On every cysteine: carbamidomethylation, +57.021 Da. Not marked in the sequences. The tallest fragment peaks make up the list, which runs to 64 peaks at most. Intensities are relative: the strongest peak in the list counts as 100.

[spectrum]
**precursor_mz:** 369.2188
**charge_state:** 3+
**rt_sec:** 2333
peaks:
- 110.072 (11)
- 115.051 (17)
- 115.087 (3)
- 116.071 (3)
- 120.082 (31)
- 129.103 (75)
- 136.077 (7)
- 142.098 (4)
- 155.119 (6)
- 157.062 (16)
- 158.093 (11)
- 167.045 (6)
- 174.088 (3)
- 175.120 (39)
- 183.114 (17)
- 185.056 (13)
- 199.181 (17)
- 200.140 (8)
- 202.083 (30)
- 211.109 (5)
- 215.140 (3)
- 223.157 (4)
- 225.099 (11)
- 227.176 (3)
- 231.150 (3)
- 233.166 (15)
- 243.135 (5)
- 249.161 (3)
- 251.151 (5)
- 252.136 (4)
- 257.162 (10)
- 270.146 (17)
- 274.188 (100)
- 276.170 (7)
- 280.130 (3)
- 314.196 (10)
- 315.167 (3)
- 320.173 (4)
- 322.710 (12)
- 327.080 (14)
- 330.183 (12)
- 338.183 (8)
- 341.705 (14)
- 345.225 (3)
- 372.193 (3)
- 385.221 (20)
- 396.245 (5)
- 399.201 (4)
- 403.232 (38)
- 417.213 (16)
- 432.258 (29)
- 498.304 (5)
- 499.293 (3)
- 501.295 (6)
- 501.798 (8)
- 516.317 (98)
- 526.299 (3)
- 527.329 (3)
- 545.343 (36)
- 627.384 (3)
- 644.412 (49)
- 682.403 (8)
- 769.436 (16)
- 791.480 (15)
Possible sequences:
1. SNLFKLEVR [0.99]
Modifications: none
Elemental formula: C50H84N14O14
Theoretical neutral mass: 1104.6291 Da
Precursor mass error: +4.9 ppm
Cleavages seen: 7 of 8
From protein: Beta-glucuronidase (GUSB, P08236)
Order taken from the database: S1-N2
Fragment assignments: 274.188 = y2, 516.317 = y4, 644.412 = y5, 175.120 = y1, 403.232 = y3, 120.082 = immonium F, 202.083 = b2, 385.221 = y3-18, 791.480 = y6, 185.056 = b2-17, 322.710 = y5(2+), 158.093 = y1-17, 314.196 = y5-17(2+), 257.162 = y2-17, 501.798 = y8-17(2+) M+1, 276.170 = internal FK, 501.295 = y8-17(2+), 243.135 = internal LE, 396.245 = y6(2+), 498.304 = y4-18, 627.384 = y5-17, 499.293 = y4-17, 215.140 = internal LE-28, 174.088 = a2, 315.167 = b3

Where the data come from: Source organism: Homo sapiens. The data were collected using HCD fragmentation.